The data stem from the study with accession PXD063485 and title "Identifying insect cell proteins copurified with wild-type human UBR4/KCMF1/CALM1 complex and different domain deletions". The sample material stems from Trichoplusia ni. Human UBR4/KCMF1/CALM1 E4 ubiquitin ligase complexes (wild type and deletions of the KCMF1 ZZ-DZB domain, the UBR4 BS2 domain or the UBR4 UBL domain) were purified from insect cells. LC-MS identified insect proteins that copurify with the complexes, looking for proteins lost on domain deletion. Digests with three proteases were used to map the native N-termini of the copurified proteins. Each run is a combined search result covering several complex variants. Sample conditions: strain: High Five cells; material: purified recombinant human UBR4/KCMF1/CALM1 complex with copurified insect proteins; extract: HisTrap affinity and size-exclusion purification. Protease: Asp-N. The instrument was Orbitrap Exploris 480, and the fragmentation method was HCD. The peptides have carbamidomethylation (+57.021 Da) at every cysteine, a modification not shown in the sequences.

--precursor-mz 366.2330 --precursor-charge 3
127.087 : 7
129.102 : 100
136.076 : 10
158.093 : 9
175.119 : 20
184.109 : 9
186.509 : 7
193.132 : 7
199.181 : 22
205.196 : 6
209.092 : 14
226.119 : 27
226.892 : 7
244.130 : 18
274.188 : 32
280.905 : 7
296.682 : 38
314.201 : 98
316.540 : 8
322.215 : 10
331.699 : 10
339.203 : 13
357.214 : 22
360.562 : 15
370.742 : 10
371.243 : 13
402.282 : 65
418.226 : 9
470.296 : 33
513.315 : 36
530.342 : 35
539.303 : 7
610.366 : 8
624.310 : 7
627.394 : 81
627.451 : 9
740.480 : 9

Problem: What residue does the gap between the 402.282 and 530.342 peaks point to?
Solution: The gap amounts to 128.060; the matching residue is glutamine (Q) at residue mass 128.059.

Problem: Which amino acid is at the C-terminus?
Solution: Residue: arginine (R).

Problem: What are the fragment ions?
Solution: 158.09 [y1-NH3], 175.12 [y1], 193.13 [y3-NH3^2+], 226.12 [b2-H2O], 244.13 [b2], 274.19 [y2], 314.20 [y5^2+], 339.20 [b3-H2O], 357.21 [b3], 360.56 [precursor-NH3^3+], 370.74 [y6^2+], 402.28 [y3], 470.30 [b4], 513.32 [y4-NH3], 530.34 [y4], 610.37 [y5-NH3], 627.39 [y5], 740.48 [y6]

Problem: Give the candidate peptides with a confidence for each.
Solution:
- DKILPQKVR (prob. 0.99)

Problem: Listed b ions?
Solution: b2, b3 and b4.

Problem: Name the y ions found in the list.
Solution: y1, y2, y3, y4, y5 and y6.

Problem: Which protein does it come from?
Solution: Brahma-associated protein of 60 kDa isoform X1 (LOC113508807, A0A7E5X4V9), residues 169 to 177.